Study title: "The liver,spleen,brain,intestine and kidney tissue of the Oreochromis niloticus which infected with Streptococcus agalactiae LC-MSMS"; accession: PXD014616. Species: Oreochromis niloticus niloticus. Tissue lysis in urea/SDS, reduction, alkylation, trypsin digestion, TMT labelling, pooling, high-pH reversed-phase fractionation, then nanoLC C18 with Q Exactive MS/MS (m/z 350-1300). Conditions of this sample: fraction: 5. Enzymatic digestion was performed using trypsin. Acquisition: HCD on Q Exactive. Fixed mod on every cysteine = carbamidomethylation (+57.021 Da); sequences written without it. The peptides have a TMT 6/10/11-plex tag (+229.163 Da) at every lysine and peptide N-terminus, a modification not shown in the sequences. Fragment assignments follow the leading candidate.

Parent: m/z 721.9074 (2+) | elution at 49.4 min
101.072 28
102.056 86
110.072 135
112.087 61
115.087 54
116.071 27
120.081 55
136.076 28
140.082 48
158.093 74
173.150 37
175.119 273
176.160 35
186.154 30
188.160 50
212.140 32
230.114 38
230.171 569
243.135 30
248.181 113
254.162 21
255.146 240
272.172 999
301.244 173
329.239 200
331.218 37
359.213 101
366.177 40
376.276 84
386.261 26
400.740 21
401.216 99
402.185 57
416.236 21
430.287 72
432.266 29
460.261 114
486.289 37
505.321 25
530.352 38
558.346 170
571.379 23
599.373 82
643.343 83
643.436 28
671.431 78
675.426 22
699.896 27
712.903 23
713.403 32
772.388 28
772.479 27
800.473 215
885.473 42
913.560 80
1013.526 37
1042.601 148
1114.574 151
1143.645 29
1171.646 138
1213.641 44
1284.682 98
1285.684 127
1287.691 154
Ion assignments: imm Q at 101.072, imm E at 102.056, imm R-NH3 at 112.087, y1-NH3 at 158.093, y1 at 175.119, internal-TQ at 230.114, whole tag at 230.171, internal-IE at 243.135, y2-H2O at 254.162, y2-NH3 at 255.146, y2 at 272.172, a1 at 301.244, b1 at 329.239, y3 at 401.216, b2 at 430.287, a3 at 530.352, b3 at 558.346, y5 at 643.343, a4 at 643.436, b4 at 671.431, p-H2O++ at 712.903, p-H2O++ M+1 at 713.403, y6 at 772.388, a5 at 772.479, b5 at 800.473, y7 at 885.473, b6 at 913.560, y8 at 1013.526, b7 at 1042.601, y9 at 1114.574, a8 at 1143.645, b8 at 1171.646
Top hit: VTQIELEEPR 0.99
Elemental formula: C60[13C]4H108N15[15N]O21; Calculated monoisotopic mass: 1441.7979 Da; Precursor mass error: +1.6 ppm; Explained intensity: 70%; Bonds covered: 9 of 9; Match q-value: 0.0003; Protein's organism: Oreochromis niloticus; Measured neutral mass: 1441.800 Da